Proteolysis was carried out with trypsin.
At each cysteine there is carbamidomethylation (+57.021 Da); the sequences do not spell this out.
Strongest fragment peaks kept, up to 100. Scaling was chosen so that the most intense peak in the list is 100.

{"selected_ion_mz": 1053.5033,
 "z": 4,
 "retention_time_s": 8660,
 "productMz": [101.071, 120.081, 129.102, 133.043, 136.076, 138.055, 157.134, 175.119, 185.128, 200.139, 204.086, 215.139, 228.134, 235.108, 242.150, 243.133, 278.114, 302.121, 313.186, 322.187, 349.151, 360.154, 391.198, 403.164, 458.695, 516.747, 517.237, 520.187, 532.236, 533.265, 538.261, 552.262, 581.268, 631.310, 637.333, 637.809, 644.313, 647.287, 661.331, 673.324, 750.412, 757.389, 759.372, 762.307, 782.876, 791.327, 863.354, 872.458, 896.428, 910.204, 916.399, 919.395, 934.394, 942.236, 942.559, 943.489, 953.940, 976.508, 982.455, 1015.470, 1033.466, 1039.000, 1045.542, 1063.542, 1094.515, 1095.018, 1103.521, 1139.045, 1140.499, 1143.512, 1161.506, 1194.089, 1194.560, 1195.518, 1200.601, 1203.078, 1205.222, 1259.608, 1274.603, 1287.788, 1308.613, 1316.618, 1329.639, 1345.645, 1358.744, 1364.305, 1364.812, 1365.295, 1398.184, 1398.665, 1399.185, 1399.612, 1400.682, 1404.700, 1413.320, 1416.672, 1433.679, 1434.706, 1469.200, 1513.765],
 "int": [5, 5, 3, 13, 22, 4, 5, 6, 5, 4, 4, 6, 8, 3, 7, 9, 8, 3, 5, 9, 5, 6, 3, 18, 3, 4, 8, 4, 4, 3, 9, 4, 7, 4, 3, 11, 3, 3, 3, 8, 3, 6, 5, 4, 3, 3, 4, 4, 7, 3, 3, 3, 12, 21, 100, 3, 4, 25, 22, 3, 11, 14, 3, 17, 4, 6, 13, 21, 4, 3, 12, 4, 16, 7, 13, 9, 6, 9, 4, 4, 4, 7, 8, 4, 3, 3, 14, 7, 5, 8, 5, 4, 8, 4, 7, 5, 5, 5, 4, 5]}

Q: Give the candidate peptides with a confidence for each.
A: LECPFDTAVQLAAYNLQAELGDYDLAEHSPELVSEFR
Estimated probability: 99%

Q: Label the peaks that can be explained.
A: 976.508 = y8; 136.076 = imm. Y; 982.455 = y17^2+; 1139.045 = y20^2+; 403.164 = b3; 1063.542 = y9; 1194.560 = y21-NH3^2+; 1039.000 = y18^2+; 1103.521 = y19^2+; 133.043 = imm. C(cam); 1200.601 = y10; 1161.506 = b10; 934.394 = b8; 1033.466 = b9; 243.133 = b2; 322.187 = y2; 1203.078 = y21^2+; 538.261 = y4; 1259.608 = y22^2+; 278.114 = internal YN; 228.134 = internal VQ; 1329.639 = y11; 1398.665 = b13-H2O; 1400.682 = y12; 1316.618 = y23^2+; 896.428 = y15^2+; 242.150 = internal QL; 360.154 = internal PFD; 175.119 = y1; 215.139 = a2; 757.389 = y13^2+; 1095.018 = y19-NH3^2+; 101.071 = imm. Q; 157.134 = internal LA-CO; 185.128 = internal LA; 120.081 = imm. F; 1433.679 = y25^2+; 349.151 = internal AYN; 1398.184 = y24^2+; 313.186 = internal QLA; 1513.765 = y13; 1416.672 = b13; 1345.645 = b12; 863.354 = b7; 1469.200 = y26^2+; 762.307 = b6; 532.236 = internal PFDTA; 1094.515 = y19-H2O^2+; 631.310 = internal PFDTAV; 953.940 = y16^2+; 520.187 = internal CPFD; 200.139 = internal VQ-CO; 1274.603 = b11; 637.333 = y5; 647.287 = b5; 916.399 = b8-H2O; 391.198 = internal YNL; 1045.542 = y9-H2O; 750.412 = y6; 1015.470 = b9-H2O; 235.108 = internal AY; 1143.512 = b10-H2O

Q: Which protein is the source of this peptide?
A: Band 4.1-like protein 5 (Epb41l5, Q8BGS1), residues 152 to 188.

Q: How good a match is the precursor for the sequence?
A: Computed m/z 1053.5033, giving 0.0 ppm error.

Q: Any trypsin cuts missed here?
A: Missed cleavages: none.